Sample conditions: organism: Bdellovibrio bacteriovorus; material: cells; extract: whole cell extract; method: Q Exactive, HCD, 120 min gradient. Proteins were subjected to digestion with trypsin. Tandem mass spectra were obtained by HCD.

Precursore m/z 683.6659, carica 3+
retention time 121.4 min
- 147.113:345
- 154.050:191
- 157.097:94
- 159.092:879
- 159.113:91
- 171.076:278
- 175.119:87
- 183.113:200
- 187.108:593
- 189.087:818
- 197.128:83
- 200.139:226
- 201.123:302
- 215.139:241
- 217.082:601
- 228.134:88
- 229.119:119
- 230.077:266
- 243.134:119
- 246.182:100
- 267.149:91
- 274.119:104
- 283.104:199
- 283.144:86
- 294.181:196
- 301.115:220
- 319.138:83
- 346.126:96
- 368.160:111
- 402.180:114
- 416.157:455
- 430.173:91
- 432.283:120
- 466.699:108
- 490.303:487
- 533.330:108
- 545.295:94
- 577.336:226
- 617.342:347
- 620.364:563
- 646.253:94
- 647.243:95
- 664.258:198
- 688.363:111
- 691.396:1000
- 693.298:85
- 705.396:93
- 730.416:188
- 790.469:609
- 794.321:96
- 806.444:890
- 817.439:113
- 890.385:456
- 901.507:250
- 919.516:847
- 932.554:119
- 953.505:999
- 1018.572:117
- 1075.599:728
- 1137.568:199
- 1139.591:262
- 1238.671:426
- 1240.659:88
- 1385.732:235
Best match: SEEGNFFYGVEVASTK(cm)VK
Chance of being right: 0.75
Interpreted peaks:
147.113 y(1)
157.097 internal GV
189.087 a(2)
201.123 internal VE-CO
217.082 b(2)
229.119 internal VE
246.182 y(2)
283.104 internal EGN-H2O
301.115 internal EGN
319.138 internal GNF
346.126 b(3)
368.160 internal FYG
432.283 y(3)
533.330 y(4)
620.364 y(5)
646.253 b(6)-H2O
664.258 b(6)
691.396 y(6)
790.469 y(7)
901.507 y(8)-H2O
919.516 y(8)
1018.572 y(9)
1075.599 y(10)
1238.671 y(11)
1385.732 y(12)